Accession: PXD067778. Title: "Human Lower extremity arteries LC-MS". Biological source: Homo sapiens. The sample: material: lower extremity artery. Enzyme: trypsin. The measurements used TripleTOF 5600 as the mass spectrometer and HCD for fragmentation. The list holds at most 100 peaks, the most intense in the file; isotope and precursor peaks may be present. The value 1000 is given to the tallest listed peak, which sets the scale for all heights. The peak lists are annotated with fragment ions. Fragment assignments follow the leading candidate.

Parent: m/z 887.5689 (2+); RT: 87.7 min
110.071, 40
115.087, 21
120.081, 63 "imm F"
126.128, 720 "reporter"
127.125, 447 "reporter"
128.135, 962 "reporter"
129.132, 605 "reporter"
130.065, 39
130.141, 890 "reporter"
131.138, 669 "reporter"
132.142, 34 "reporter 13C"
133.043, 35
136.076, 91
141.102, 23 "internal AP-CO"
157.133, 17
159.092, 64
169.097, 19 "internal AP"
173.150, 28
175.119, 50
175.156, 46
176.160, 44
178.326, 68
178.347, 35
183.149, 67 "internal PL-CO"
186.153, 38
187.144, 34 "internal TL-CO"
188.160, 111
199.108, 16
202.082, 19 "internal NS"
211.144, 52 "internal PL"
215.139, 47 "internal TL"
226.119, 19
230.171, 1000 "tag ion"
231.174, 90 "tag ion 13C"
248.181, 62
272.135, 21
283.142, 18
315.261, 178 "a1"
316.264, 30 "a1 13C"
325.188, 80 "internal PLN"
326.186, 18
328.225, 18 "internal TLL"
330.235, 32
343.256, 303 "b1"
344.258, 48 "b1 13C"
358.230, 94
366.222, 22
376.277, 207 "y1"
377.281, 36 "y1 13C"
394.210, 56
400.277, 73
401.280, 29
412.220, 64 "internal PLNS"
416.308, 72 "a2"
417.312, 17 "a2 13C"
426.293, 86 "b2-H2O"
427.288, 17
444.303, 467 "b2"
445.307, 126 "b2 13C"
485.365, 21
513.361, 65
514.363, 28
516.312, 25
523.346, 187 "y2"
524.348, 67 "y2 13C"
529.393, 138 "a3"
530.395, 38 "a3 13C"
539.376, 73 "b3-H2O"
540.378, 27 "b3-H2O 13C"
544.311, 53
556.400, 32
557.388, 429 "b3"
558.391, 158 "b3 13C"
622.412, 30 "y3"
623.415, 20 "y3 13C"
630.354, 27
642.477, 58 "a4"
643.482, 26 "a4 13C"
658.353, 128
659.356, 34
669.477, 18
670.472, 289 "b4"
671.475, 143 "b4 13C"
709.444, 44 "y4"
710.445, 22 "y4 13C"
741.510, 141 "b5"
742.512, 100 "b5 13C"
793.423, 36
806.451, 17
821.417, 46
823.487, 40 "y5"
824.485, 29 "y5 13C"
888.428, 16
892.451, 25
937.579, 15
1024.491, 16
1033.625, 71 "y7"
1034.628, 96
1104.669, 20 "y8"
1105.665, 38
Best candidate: [+229.1629]-LTLLAPLNSVFK[+229.1629] (0.99)
Mods: a TMT 6/10/11-plex tag on the N-terminus and a TMT 6/10/11-plex tag on K12
Mass error: +3.5 ppm
Cleavages seen: 10 of 11
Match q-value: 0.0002
Species: Homo sapiens